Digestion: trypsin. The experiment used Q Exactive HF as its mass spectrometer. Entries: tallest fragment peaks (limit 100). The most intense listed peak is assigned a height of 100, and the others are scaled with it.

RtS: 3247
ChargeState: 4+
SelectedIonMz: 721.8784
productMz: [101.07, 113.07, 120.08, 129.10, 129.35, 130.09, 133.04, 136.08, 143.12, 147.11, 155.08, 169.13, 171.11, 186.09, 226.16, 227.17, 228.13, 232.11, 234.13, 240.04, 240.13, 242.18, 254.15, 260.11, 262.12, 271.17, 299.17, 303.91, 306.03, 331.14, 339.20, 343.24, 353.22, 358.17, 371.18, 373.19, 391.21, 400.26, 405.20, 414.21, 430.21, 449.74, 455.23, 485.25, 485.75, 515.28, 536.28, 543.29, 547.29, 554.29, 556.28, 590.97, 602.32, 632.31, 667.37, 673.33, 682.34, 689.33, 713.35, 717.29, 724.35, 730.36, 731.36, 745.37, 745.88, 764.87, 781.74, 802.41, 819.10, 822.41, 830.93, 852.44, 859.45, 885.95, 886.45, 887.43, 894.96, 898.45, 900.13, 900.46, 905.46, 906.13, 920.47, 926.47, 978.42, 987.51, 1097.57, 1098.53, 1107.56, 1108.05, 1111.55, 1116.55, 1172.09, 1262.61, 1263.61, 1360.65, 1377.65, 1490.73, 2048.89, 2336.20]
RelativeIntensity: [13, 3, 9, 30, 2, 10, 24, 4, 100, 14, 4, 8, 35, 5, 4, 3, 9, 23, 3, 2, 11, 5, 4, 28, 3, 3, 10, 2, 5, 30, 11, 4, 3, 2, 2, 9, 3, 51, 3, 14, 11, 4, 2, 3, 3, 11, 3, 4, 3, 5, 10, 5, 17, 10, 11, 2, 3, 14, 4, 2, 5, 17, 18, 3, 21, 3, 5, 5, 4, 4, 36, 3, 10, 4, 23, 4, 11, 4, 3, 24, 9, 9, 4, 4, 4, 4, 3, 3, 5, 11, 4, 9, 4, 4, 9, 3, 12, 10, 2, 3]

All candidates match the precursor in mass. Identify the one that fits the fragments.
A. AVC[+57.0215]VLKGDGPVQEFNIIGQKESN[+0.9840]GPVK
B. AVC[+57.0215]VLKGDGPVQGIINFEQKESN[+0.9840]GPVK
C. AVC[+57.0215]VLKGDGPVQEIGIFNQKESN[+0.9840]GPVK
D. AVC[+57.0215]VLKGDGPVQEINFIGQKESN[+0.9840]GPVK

B, peptide AVC[+57.0215]VLKGDGPVQGIINFEQKESN[+0.9840]GPVK. b and y ions matched: 19 for A, 27 for B, 19 for C and 19 for D.

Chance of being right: 99%
Identified fragments: y1+ at 147.11; y3+ at 343.24; y4+ at 400.26; y5+ at 515.28; y6+ at 602.32; y7+ at 731.36; y8+ at 859.45; y9+ at 987.51; y10+ at 1116.55; y11+ at 1263.61; y11++ at 632.31; y12+ at 1377.65; y12++ at 689.33; y13+ at 1490.73; y13++ at 745.88; y14++ at 802.41; y15++ at 830.93; y15+++ at 554.29; y16++ at 894.96; y21++ at 1107.56; y23+++ at 819.10; y25+++ at 905.46; b2+ at 171.11; b3+ at 331.14; b4+ at 430.21; b5+ at 543.29; b9+ at 900.46; y1-H2O+ at 129.10; y1-NH3+ at 130.09; y7-H2O+ at 713.35; y9-H2O++ at 485.25; y9-NH3++ at 485.75; y10-H2O+ at 1098.53; y12-NH3+ at 1360.65; y15-NH3++ at 822.41; y16-H2O++ at 885.95; y16-NH3++ at 886.45; b24-H2O++ at 1262.61; a2+ at 143.12; int. GP at 155.08; int. QG at 186.09; int. II at 227.17; int. VQ at 228.13; int. VC[+57.0215]-CO at 232.11; int. NF-CO at 234.13; int. LK at 242.18; int. GPV at 254.15; int. VC[+57.0215] at 260.11; int. NF at 262.12; int. QGI at 299.17; int. KGDG at 358.17; int. C[+57.0215]VL at 373.19; Imm-Q at 101.07; Imm-F at 120.08; Imm-C(cam) at 133.04